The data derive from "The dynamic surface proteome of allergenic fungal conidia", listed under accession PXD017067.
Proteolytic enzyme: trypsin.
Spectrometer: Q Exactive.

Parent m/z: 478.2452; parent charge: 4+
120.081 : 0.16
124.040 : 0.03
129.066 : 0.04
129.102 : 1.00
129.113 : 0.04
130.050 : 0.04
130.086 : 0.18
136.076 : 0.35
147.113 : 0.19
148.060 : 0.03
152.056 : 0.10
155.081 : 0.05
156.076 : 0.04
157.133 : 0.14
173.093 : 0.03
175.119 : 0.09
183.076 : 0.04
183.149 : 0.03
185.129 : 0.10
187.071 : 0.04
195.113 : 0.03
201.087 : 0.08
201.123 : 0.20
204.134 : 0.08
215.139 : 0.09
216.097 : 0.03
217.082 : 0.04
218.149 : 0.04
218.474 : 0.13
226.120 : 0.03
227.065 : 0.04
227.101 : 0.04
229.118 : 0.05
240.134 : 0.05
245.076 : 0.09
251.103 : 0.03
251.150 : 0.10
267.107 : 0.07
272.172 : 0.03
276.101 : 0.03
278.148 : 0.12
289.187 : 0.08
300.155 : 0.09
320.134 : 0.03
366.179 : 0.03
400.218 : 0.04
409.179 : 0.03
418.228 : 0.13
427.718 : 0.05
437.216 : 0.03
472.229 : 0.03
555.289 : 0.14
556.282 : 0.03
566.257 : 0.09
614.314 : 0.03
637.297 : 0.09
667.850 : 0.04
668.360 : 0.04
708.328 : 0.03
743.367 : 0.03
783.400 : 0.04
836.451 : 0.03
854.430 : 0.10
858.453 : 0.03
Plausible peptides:
* AGKKNEDEALADLHEAAK | near certain
PTMs: none; Chemical formula: C80H132N24O30; Theoretical neutral mass: 1908.9541 Da; Matched intensity: 52%; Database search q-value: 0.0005; Observed mass: 1908.952 Da
Labelled peaks:
ion	m/z
b3-H2O++	120.081
b2	129.066
y1-H2O	129.102
y1-NH3	130.086
y1	147.113
y2-NH3	201.123
y2	218.149
b3-NH3	240.134
y5++	278.148
y3	289.187
int(LAD)	300.155
int(DLH)	366.179
y4-H2O	400.218
int(HEAA)	409.179
y4	418.228
y8++	427.718
int(ADLH)	437.216
b9++	472.229
y5	555.289
b7	743.367
y7	783.400
y8	854.430